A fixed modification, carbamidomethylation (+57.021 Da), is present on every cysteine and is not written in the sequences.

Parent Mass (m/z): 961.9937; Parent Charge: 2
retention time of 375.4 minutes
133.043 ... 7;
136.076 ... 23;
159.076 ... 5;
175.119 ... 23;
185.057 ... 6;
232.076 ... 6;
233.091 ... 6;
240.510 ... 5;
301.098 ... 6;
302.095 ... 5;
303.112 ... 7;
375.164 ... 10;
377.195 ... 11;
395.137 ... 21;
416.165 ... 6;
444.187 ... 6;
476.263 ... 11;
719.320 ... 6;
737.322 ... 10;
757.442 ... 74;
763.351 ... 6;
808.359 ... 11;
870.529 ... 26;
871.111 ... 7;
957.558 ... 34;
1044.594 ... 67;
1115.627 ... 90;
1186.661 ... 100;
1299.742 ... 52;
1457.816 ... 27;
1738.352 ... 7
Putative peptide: YACASALAASSLPALVMAR [0.99]
Modifications: only the fixed ones; Elemental formula: C83H139N23O25S2; Monoisotopic mass: 1921.9754 Da; Share of listed intensity explained: 90%; Backbone bonds with an ion: 12 of 18; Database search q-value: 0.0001; From protein: Large ribosomal subunit protein uL4 C-terminal domain-containing protein (TRIADDRAFT_63312, B3RZ62); Position in protein: 99-117; Measured neutral mass: 1921.973 Da; Stretches of unproven order: Y1-C3, S5-A6, P13-L15, M17-A18
Marked peaks:
* 133.04 = C(cam) immonium
* 136.08 = Y immonium
* 159.08 = AS internal
* 175.12 = y1
* 232.08 = AC internal
* 303.11 = ACA internal
* 377.20 = y3
* 395.14 = b3
* 476.26 = y4
* 719.32 = b7-H2O
* 737.32 = b7
* 757.44 = y7
* 808.36 = b8
* 870.53 = y8
* 957.56 = y9
* 1044.59 = y10
* 1115.63 = y11
* 1186.66 = y12
* 1299.74 = y13
* 1457.82 = y15

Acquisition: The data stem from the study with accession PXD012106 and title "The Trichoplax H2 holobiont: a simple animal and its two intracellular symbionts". Sample source (organism): Trichoplax sp. H2. Experimental condition: material: whole animals. Proteins were digested with trypsin. Data were collected with HCD fragmentation on Q Exactive.